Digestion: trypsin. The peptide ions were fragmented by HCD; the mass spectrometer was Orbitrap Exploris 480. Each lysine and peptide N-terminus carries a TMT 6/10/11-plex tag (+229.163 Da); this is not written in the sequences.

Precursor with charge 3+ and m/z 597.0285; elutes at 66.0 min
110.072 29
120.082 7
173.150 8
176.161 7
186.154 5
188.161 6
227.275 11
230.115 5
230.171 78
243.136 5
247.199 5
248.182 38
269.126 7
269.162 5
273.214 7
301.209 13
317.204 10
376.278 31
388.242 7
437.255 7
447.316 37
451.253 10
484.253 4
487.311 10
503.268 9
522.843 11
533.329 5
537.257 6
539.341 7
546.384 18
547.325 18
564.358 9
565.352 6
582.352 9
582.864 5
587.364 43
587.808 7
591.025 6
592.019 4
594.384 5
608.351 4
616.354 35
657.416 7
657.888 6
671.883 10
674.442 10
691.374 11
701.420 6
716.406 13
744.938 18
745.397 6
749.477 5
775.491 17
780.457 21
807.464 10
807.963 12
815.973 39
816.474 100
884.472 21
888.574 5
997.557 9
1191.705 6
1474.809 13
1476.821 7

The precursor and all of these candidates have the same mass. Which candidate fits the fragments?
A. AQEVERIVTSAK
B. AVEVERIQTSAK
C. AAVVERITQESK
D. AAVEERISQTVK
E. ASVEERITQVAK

Option: E; peptide: ASVEERITQVAK.

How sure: very strong, 99%
What each peak is: tag ion = 230.171, y8++ = 587.364, y2 = 447.316, b4 = 616.354, y1 = 376.278, b6-NH3 = 884.472, y3 = 546.384, y11++ = 744.938, y5 = 775.491, b1 = 301.209, y7++ = 522.843, b6++ = 451.253, b3 = 487.311, y4 = 674.442, b10++ = 671.883, b7-NH3 = 997.557, y4-NH3 = 657.416, a1 = 273.214, b2 = 388.242, b5 = 745.397, precursor-H2O+++ = 591.025, y10++ = 701.420, y6 = 888.574